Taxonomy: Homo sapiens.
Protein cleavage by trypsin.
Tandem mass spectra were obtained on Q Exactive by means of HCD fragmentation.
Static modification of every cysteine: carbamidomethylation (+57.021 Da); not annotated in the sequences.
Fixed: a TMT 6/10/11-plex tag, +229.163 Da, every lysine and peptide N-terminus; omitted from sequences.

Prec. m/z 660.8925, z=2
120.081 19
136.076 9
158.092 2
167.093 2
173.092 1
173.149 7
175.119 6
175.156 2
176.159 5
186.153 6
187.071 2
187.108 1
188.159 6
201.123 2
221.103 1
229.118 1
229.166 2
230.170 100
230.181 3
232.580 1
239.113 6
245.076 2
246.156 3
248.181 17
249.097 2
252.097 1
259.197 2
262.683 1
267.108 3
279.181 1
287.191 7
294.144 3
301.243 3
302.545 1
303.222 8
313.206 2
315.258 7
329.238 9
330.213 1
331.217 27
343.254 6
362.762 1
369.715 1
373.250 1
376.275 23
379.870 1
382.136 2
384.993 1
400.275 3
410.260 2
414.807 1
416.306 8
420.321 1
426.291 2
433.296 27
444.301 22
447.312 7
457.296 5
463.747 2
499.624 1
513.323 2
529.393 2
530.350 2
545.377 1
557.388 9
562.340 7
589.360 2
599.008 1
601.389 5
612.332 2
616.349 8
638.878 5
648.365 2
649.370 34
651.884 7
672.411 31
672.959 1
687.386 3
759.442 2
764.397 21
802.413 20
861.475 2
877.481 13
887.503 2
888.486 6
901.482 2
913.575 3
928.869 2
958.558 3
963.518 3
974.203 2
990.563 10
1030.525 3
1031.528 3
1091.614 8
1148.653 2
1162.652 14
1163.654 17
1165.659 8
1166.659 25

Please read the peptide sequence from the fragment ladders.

The precursor at m/z 660.8925 with charge 2+ has a neutral mass of 1319.770 Da.

The y ions, taken from the C-terminus, build up from water plus a proton (19.018):
y1 376.275: +357.257 = K(+229.16)
y2 433.296: +57.021 = G
y3 562.340: +129.044 = E
y4 649.370: +87.030 = S
y5 764.397: +115.027 = D
y6 877.481: +113.084 = L/I
y7 990.563: +113.082 = L/I
Going from the last y ion to the whole peptide (MH+): 330.21 = T with the terminal +229.16

Take a proton (1.007) as the start and read the b series from the N-terminus:
b1 331.217: +330.210 = T with the terminal +229.16
b2 444.301: +113.084 = L/I
b3 557.388: +113.087 = L/I
b4 672.411: +115.023 = D
b5 759.442: +87.031 = S
b6 888.486: +129.044 = E
From the final b ion to the full peptide (MH+, water subtracted): 414.28 = a mass that would fit G + K(+229.16)

Peptide match TLLDSEGK; calc. mass 1319.770 Da. The ladders do not distinguish L from I.

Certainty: 99%
Assignments:
whole tag: 230.170
y4: 649.370
b4: 672.411
b1: 331.217
y2: 433.296
y1: 376.275
b2: 444.301
y5: 764.397
y6: 877.481
y7: 990.563
b3: 557.388
a1: 303.222
a2: 416.306
prec-18(2+): 651.884
y3: 562.340
b6: 888.486
a3: 529.393
b2-18: 426.291
b5: 759.442